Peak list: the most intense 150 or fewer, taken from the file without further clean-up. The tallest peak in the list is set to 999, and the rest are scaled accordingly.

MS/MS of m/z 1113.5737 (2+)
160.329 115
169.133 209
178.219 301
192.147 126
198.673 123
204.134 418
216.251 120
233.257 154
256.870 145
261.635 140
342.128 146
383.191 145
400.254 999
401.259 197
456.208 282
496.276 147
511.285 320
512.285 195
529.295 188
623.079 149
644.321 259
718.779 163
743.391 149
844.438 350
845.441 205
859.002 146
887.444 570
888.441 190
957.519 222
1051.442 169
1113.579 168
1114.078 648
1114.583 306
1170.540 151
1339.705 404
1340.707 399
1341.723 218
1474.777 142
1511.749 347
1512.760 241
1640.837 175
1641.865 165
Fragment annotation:
204.134: y2
400.254: y4
529.295: y5
644.321: y6
743.391: y7
844.438: y8
957.519: y9
1339.705: y13
1511.749: y15
887.444: b9
511.285: y5-H2O
456.208: b5-H2O
1113.579: parent^2+
342.128: DEP internal
383.191: PDAV internal
496.276: PDAVL internal
401.259: y4 M+1
512.285: y5-H2O M+1
845.441: y8 M+1
888.441: b9 M+1
1340.707: y13 M+1
1512.760: y15 M+1
Candidate sequences:
1. VGSETIKGDPDAVLTVDEPVGK, 0.90
Elemental formula: C96H160N24O36
Monoisotopic mass: 2225.1427 Da
Intensity explained: 63%
Backbone bonds with an ion: 9 of 21
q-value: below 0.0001
Protein match: TonB family protein (Fjoh_0490, A5FMP1)
Position in protein: 131-152

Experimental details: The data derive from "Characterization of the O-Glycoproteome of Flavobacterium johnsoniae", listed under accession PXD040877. The sample analysed here came from Flavobacterium johnsoniae UW101. Conditions of this sample: strain: UW101; extract: SDS-PAGE gel bands, trypsin digest. The digesting enzyme was trypsin. Acquisition was done on Orbitrap Fusion Lumos.